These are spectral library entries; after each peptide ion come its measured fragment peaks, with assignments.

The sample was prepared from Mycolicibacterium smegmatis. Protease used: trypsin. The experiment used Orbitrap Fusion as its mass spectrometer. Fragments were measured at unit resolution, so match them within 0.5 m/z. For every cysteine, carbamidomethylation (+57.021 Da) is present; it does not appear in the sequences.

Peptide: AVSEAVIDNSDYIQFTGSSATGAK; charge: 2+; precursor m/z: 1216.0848
129.14	32	y1-H2O
143.11	28	a2
171.02	34	b2
175.22	41	?
216.99	25	?
228.17	25	?
246.17	26	?
284.29	32	?
288.10	100	?
331.16	25	?
341.16	53	?
359.21	53	a4 or y4-NH3
369.27	51	b4-H2O
376.30	43	y4
387.29	49	b4
399.20	27	?
440.21	72	b5-H2O
454.20	29	?
458.26	78	b5
472.30	29	?
486.23	25	?
498.08	27	?
531.51	41	?
534.33	29	y6
539.32	44	b6-H2O
557.24	54	b6
621.30	34	y7
678.36	60	y8
700.36	26	?
706.01	24	?
779.35	68	y9
798.95	25	?
813.95	31	?
842.48	26	?
877.45	50	?
915.56	38	?
926.42	73	y10
1002.57	25	?
1054.42	54	y11
1167.57	26	y12
Confidence: 0.99

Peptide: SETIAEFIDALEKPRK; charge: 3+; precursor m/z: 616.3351
130.20	19	y1-NH3
136.12	28	?
159.08	26	?
175.22	22	?
187.06	23	?
189.05	41	a2
201.16	16	?
215.11	34	?
217.13	65	b2
233.08	19	?
249.03	22	?
277.19	19	?
288.13	15	?
300.07	20	?
303.22	16	y2
318.15	31	b3
348.17	36	?
376.17	19	?
400.40	36	y3
429.02	16	?
528.47	21	y4
535.31	19	y9++
604.69	18	?
608.90	42	y10++
644.91	26	?
655.36	16	?
657.53	21	y5
673.51	21	y11++
706.52	15	?
709.08	100	y12++
730.39	21	?
767.67	16	?
770.57	34	y6
816.35	28	y14++
816.95	15	?
841.70	20	y7
842.52	18	?
956.69	69	y8
957.54	17	y8 isotope
1070.69	32	?
Confidence: 0.99

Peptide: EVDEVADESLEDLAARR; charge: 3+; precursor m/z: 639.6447
120.25	21	?
129.20	26	?
130.04	16	?
136.07	37	?
159.04	21	?
173.20	21	?
175.13	37	y1
183.12	41	?
185.09	25	?
187.17	16	?
193.06	22	?
201.15	74	a2
211.06	22	b2-H2O
229.17	16	b2
245.05	48	?
293.73	21	y5++
326.24	19	b3-H2O
344.12	18	b3
351.08	14	?
396.37	13	?
432.28	17	?
473.29	13	y4
474.30	21	?
501.82	14	?
516.02	24	y9++
517.14	14	?
571.45	24	y10-H2O++
580.57	51	y10++
581.34	16	?
586.31	29	y5
650.22	13	?
673.65	100	y12++
717.36	18	?
723.10	48	y13++ or b13++
741.53	16	?
787.71	25	y14++
845.14	62	y15++
846.00	23	?
903.54	17	?
959.46	13	?
Confidence: 0.99